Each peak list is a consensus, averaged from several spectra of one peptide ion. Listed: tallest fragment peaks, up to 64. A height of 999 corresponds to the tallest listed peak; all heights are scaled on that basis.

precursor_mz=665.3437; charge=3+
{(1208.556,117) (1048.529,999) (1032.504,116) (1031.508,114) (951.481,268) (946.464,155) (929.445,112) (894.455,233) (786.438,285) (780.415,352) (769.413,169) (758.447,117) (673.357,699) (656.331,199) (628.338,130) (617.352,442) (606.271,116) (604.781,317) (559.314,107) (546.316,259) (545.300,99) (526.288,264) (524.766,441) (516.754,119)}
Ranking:
1) VQIANFLC[Carbamidomethyl]PGNYAVSGGVK	near certain, 99%
Modifications: carbamidomethylation on C8
Theoretical neutral mass: 1993.0091 Da
Explained intensity: 91%
Order taken from the database: V1-N5, V14-K19
Identified fragments:
ion	m/z
y11 2+	524.766
b5	526.288
y6	546.316
y12 2+	604.781
y7	617.352
b6-NH3	656.331
b6	673.357
a7	758.447
b7-NH3	769.413
y8	780.415
b7	786.438
y9	894.455
b8-NH3	929.445
b8	946.464
y10	951.481
y11-NH3	1031.508
y11-NH3 M+1	1032.504
y11	1048.529
y12	1208.556

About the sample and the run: Sample organism: Zea mays. Peptide fragmentation: CID.